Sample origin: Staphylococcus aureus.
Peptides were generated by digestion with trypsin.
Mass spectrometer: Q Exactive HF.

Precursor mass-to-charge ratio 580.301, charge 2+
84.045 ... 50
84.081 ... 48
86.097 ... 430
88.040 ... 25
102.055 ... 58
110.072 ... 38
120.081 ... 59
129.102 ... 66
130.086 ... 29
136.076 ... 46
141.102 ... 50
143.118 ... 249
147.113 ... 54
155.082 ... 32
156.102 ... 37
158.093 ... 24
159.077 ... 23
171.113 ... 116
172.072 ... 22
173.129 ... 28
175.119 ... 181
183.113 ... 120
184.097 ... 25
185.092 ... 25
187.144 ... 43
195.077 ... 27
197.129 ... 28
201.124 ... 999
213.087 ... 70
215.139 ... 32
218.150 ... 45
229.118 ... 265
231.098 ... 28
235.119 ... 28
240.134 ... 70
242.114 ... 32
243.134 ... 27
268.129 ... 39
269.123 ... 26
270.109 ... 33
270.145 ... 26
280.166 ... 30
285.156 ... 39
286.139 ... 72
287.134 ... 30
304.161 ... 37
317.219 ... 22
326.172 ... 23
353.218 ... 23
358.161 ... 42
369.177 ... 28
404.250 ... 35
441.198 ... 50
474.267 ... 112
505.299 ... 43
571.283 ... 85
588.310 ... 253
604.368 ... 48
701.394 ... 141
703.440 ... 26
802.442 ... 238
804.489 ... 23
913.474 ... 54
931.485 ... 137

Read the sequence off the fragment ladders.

The precursor m/z of 580.301 at charge 2+ translates to a neutral mass of 1158.587 Da.

y series read C-terminus first; origin at water plus a proton (19.018):
y1 175.119: +156.101 = R
y2 304.161: +129.042 = E
y4 474.267: +170.106 = tentatively A + V, or G + L/I, order unknown
y5 588.310: +114.043 = N
y6 701.394: +113.084 = L/I
y7 802.442: +101.048 = T
y8 931.485: +129.043 = E
Mass difference, last y ion to MH+: 228.11 = tentatively D + L/I, or E + V, or M + P, order unknown

b ladder (N-terminus first), start = proton (1.007):
b2 229.118: +228.111 = tentatively D + L/I, or E + V, or M + P, order unknown
b3 358.161: +129.043 = E

These singly charged ions give only part of the sequence: <gap 228.111>ETLN<gap 170.106>ER. I and L are not distinguished.

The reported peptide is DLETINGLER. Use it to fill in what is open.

228.111: DL, 228.111 by calculation
170.106: GL, 170.106 by calculation
The whole peptide comes to 1158.588 Da, against 1158.587 measured.

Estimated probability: 99%
Interpreted peaks: 84.05: Imm-E-H2O, 86.10: Imm-L/I, 88.04: a(1), 102.06: Imm-E, 158.09: y(1)-NH3, 172.07: int NG, 175.12: y(1), 187.14: int TI-CO, 197.13: int TI-H2O, 201.12: a(2), 213.09: int ET-H2O, 215.14: int TI, 229.12: b(2), 231.10: int ET, 243.13: int LE, 285.16: int ING, 287.13: y(2)-NH3, 304.16: y(2), 358.16: b(3), 441.20: b(4)-H2O, 474.27: y(4), 571.28: y(5)-NH3, 588.31: y(5), 701.39: y(6), 802.44: y(7), 913.47: y(8)-H2O, 931.49: y(8)
Another precursor seems to contribute: GLDATVVTSVAK (2+), giving 147.11: y(1), 171.11: b(2), 218.15: y(2), 286.14: b(3), 317.22: y(3), 404.25: y(4), 505.30: y(5), 604.37: y(6), 703.44: y(7)